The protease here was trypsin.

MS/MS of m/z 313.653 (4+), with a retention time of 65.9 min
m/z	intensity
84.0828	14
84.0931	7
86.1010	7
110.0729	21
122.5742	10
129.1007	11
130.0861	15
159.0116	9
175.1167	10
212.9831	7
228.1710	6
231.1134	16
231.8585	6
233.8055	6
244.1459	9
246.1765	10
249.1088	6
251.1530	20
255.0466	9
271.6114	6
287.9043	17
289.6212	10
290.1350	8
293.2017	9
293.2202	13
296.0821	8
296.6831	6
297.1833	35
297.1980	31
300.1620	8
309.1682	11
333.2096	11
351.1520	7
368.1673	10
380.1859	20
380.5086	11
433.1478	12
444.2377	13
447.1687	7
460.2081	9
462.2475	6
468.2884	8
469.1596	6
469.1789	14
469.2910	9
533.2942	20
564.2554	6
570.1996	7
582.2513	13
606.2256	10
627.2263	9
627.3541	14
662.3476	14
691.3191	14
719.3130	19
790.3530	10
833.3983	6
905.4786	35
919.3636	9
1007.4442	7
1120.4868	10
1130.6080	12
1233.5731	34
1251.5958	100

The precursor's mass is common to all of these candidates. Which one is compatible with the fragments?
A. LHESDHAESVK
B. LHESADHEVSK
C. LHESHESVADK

A, namely LHESDHAESVK. The b and y ion matches total 9 for A, 6 for B and 3 for C.

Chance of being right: 0.99
Identified fragments: 110.0729 imm. H; 129.1007 y1-H2O; 130.0861 y1-NH3; 228.1710 y2-H2O; 246.1765 y2; 251.1530 b2; 333.2096 y3; 351.1520 b6-H2O++; 380.1859 b3; 444.2377 y4-H2O; 462.2475 y4; 533.2942 y5; 582.2513 b5; 691.3191 a6; 719.3130 b6; 790.3530 b7; 1120.4868 y10-H2O; 1251.5958 parent